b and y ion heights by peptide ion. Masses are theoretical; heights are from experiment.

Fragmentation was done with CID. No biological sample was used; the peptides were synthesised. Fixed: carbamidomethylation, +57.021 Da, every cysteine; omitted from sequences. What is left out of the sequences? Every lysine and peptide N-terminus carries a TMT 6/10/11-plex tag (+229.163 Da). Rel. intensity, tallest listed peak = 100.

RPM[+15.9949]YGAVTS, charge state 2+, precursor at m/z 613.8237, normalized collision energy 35
207.098 9 y2
386.271 17 b1
397.215 2 b4++
425.726 5 b5++
434.225 2 y5
461.244 22 b6++
483.324 7 b2
510.779 79 b7++
561.302 100 b8++
597.288 28 y6
630.359 3 b3
793.423 2 b4
841.376 12 y8
850.444 2 b5
921.481 11 b6
1020.550 20 b7

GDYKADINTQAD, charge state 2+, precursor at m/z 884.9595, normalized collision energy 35
402.219 21 b2
554.806 100 b6++
565.282 2 b3
611.348 13 b7++
661.315 2 y6
668.369 32 b8++
718.893 18 b9++
782.922 100 b10++
818.441 56 b11++
922.540 6 b4
993.577 5 b5
1108.604 27 b6
1204.637 2 y9
1221.688 7 b7
1335.731 4 b8
1367.700 15 y10
1436.779 2 b9

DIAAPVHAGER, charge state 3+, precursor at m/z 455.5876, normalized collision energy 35
175.119 7 y1
285.143 79 y5++
334.677 2 y6++
345.197 8 b1
361.183 29 y3
383.204 67 y7++
418.722 9 y8++
432.220 63 y4
458.281 1 b2
467.271 36 b7++
502.790 17 b8++
510.783 5 y10++
529.318 23 b3
531.301 2 b9++
569.279 59 y5
595.822 15 b10++
600.355 100 b4
668.347 12 y6
697.408 2 b5
765.400 15 y7
796.477 47 b6

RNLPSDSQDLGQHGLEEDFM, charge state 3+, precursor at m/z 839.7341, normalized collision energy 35
297.127 3 y2
456.759 80 b6++
500.314 3 b2
564.304 8 b8++
613.398 8 b3
621.817 100 b9++
670.239 3 y5
678.359 23 b10++
695.801 3 y12++
706.870 21 b11++
770.899 62 b12++
783.323 3 y6
797.483 10 b5
803.346 3 y14++
867.940 18 b14++
912.510 15 b6
924.482 26 b15++
977.403 18 y8
989.003 23 b16++
1053.524 15 b17++
1111.038 54 b18++
1127.601 5 b8
1162.483 8 y10
1184.572 18 b19++
1242.628 5 b9
1275.567 18 y11
1540.792 3 b12
1605.685 10 y14

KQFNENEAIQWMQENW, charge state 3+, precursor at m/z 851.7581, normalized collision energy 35
319.140 3 y2
431.781 2 b3++
488.803 2 b4++
553.324 5 b5++
576.241 5 y4
587.428 2 b1
610.345 6 b6++
674.867 8 b7++
707.282 14 y5
710.385 16 b8++
715.487 45 b2
766.927 59 b9++
830.957 100 b10++
893.361 12 y6
923.996 52 b11++
976.598 3 b4
989.516 55 b12++
1021.420 14 y7
1053.546 33 b13++
1105.641 2 b5
1118.067 38 b14++
1134.504 3 y8
1175.089 31 b15++
1205.541 2 y9

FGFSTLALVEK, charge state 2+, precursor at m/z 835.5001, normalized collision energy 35
376.276 25 y1
377.239 9 b1
434.260 10 b2
505.318 23 y2
581.328 14 b3
604.387 100 y3
668.361 12 b4
717.471 25 y4
769.408 17 b5
788.508 30 y5
882.492 25 b6
901.592 15 y6
953.529 37 b7
1002.640 11 y7
1066.613 29 b8
1089.672 23 y8
1165.682 26 b9
1236.740 7 y9
1293.762 24 y10
1294.724 26 b10

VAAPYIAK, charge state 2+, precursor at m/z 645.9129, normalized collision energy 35
329.239 25 b1
376.276 17 y1
400.276 47 b2
446.279 1 y6++
447.313 21 y2
471.313 78 b3
560.397 9 y3
568.366 5 b4
723.460 5 y4
731.429 6 b5
820.513 100 y5
844.513 10 b6
891.550 25 y6
915.550 9 b7
962.587 40 y7

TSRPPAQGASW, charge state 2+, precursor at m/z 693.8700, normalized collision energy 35
205.097 3 y1
292.129 18 y2
331.218 10 b1
363.166 2 y3
418.250 5 b2
420.188 8 y4
484.280 18 b7++
512.790 18 b8++
548.246 61 y5
574.351 40 b3
591.825 100 b10++
619.283 2 y6
671.404 13 b4
716.336 3 y7
813.389 68 y8
839.494 10 b6
967.552 10 b7
969.490 6 y9
1024.574 6 b8
1056.522 19 y10
1095.611 21 b9
1182.643 8 b10

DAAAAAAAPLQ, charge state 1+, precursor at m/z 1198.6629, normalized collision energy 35
345.197 1 b1
416.234 3 b2
487.271 8 b3
558.308 14 b4
629.346 24 b5
700.383 36 b6
771.420 61 b7
842.457 100 b8
939.510 2 b9
1052.594 12 b10